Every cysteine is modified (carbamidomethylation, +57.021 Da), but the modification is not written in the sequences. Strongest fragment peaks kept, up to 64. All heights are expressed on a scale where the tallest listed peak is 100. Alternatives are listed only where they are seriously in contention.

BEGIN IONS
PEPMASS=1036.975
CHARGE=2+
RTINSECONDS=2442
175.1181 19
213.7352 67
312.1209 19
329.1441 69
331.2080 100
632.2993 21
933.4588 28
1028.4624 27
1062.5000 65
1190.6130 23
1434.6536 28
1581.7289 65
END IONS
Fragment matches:
ion	m/z
y3	331.2080
b3	329.1441
y10	1062.5000
y14	1581.7289
y9	933.4588
y13	1434.6536
parent-NH3^2	1028.4624
y6	632.2993
y1	175.1181
b3-NH3	312.1209
Proposed peptides:
1. QEAYFDEKETTVGEDGVR	near certain
Molecular formula: C88H133N23O35; Monoisotopic mass: 2071.9334 Da; Intensity explained: 83%; Bonds covered: 8 of 17; Stretches of unproven order: Q1-A3, D6-K8, T10-V12, G13-D15, G16-V17

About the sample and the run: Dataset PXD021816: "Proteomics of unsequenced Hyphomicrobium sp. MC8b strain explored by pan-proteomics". Biological source: Hyphomicrobium sp. MC8b. The sample was digested using trypsin. Tandem mass spectra were obtained on Q Exactive HF.